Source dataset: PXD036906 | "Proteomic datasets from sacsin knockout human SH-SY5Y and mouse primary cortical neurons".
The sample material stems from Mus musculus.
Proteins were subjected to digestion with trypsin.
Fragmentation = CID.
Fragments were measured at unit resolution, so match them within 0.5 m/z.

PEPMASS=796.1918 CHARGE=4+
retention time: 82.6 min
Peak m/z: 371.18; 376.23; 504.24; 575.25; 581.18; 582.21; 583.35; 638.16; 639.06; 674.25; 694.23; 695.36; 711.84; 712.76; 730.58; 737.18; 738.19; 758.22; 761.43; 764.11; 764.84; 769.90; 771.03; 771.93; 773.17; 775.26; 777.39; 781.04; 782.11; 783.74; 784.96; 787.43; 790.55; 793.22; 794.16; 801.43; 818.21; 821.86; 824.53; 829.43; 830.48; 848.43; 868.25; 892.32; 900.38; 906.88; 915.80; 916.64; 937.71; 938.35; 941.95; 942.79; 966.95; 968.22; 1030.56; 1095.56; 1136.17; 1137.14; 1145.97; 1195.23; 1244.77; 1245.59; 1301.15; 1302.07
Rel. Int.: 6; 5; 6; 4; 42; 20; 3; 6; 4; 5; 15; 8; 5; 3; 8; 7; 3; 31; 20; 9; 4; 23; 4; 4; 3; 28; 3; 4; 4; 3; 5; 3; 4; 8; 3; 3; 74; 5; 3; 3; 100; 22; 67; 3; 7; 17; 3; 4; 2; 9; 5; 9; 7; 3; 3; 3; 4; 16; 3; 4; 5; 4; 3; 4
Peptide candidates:
* (+229.16)-QHLGQQGADEEVIPVTQETVVLPIPVR: 0.99
Modified residues: a TMT 6/10/11-plex tag on the N-terminus
Theoretical neutral mass: 3180.7346 Da
Error: +1.1 ppm
Neutral mass: 3180.738 Da
Residues whose order the peaks leave open: Q1-Q5, Q6-V12, P14-V15, T16-T19, P23-I24, P25-R27
Labelled peaks:
y3	371.18
y5	581.18
y5+i	582.21
y6	694.23
y6+i	695.36
b12^2	761.43
b5-H2O	775.26
b5	793.22
b5+i	794.16
b13^2	818.21
y8	892.32
b15-H2O^2	906.88
b15^2	915.80
b19-NH3^2	1137.14
b22^2	1301.15